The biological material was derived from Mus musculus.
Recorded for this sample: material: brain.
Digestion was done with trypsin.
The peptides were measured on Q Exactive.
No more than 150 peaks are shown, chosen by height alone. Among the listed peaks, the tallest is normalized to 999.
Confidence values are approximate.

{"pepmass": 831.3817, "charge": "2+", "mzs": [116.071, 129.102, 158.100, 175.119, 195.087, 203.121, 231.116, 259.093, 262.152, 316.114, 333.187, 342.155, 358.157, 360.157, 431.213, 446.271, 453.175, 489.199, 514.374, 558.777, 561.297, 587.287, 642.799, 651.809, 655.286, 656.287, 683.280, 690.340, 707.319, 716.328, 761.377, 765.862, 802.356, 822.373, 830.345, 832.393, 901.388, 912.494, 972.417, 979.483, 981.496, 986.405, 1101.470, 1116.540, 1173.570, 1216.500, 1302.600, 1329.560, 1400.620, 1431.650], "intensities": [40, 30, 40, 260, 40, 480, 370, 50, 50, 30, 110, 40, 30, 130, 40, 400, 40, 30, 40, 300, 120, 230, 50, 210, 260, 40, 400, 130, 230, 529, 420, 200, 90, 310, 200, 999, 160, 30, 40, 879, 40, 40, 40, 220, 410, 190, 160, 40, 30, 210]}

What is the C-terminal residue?
It is arginine (R).

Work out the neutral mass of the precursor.
In daltons, 1660.749, from (m/z − 1.00728) × 2.

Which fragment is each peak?
y(1) +R 175.119, y(2) +S 262.152, y(3) +A 333.187, y(4) +I 446.271, y(5) +D 561.297, y(6) +E 690.340, y(7) +A 761.377, y(9) +FA 979.483, y(10) +H 1116.540, y(10) 2+ 558.777, y(11) +G 1173.570, y(11) 2+ 587.287, y(12) +E 1302.600, y(12) 2+ 651.809, y(13) +E 1431.650, y(13) 2+ 716.328, y(14) 2+ +V 765.862, b(2) +MV 231.116, b(3) +E 360.157, b(4) +E 489.199, b(6) +GH 683.280, b(8) +FA 901.388, b(9) +A 972.417, b(10) +E 1101.470, b(11) +D 1216.500, b(12) +I 1329.560, b(13) +A 1400.620, y(12)-H2O 2+ 642.799, y(13)-H2O 2+ 707.319, a(2) 203.121, a(6) 655.286, precursor-H2O 2+ 822.373, GH internal 195.087, EE internal 259.093, EEG internal 316.114, GHF internal 342.155, EEGH internal 453.175, a(6) isotope 656.287

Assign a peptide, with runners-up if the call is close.
1. MVEEGHFAAEDIASR (0.99)

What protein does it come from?
Spectrin alpha chain, erythrocytic 1 (Spta1, P08032), residues 857 to 871.

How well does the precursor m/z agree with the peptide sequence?
The calculated m/z equals 831.3830; accordingly, the error equals -1.6 ppm.

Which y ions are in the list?
y1, y2, y3, y4, y5, y6, y7, y9, y10, y11, y12, y13 and y14.